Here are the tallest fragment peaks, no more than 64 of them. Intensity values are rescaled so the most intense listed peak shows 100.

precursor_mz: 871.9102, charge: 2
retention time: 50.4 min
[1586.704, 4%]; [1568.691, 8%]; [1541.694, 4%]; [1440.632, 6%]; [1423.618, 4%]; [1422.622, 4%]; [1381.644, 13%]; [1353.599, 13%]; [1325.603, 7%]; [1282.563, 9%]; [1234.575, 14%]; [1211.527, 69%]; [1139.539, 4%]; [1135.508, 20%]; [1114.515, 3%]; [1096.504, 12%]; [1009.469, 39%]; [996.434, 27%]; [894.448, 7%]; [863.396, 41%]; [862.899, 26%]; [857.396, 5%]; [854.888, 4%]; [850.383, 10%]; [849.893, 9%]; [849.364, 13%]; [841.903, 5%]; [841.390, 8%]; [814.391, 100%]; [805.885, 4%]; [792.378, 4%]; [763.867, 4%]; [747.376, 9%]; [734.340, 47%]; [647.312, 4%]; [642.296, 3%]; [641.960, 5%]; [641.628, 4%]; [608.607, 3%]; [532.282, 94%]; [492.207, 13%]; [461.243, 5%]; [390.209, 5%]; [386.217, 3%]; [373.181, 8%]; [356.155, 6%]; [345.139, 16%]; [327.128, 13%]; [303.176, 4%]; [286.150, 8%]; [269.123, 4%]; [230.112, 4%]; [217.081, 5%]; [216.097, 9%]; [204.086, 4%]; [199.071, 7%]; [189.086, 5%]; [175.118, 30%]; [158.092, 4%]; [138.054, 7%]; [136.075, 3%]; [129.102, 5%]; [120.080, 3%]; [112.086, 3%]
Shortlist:
  DTQFVRFDSDAASQR, probability 99%
Monoisotopic mass: 1741.8020 Da; Mass error: +2.2 ppm; Share of listed intensity explained: 87%; Bond coverage: 13 of 14; Protein's organism: Homo sapiens; Observed mass: 1741.806 Da
Ion assignments: y_14++ = 814.391, y_5 = 532.282, b_10 = 1211.527, y_7 = 734.340, precursor-NH3++ = 863.396, b_8 = 1009.469, y_1 = 175.118, y_9 = 996.434, precursor-H2O++ = 862.899, y_10-NH3 = 1135.508, b_3 = 345.139, y_11-NH3 = 1234.575, b_4 = 492.207, b_3-H2O = 327.128, y_8 = 849.364, y_12-NH3 = 1381.644, b_12 = 1353.599, b_9 = 1096.504, b_11 = 1282.563, b_6 = 747.376, internal SQ = 216.097, y_2-NH3 = 286.150, b_14 = 1568.691, y_3-NH3 = 373.181, b_2-H2O = 199.071, a_12 = 1325.603, b_7 = 894.448, b_13 = 1440.632, b_2 = 217.081, a_2 = 189.086, y_4 = 461.243, y_3 = 390.209, y_2 = 303.176, b_13-NH3 = 1423.618, b_13-H2O = 1422.622, y_1-NH3 = 158.092, y_13++ = 763.867, internal TQ = 230.112, y_14-NH3++ = 805.885, y_6 = 647.312, imm. F = 120.080, imm. R-NH3 = 112.086

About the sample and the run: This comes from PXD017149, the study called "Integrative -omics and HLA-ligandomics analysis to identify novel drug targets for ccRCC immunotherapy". The sample was prepared from Homo sapiens. The sample: material: tumor tissue; clinical group: clear cell renal cell carcinoma; extract: HLA class II peptides (Tü39 and L243 immunoprecipitation). Which protease was used? None; the peptides were measured undigested. The measurements used LTQ Orbitrap as the mass spectrometer and HCD for fragmentation.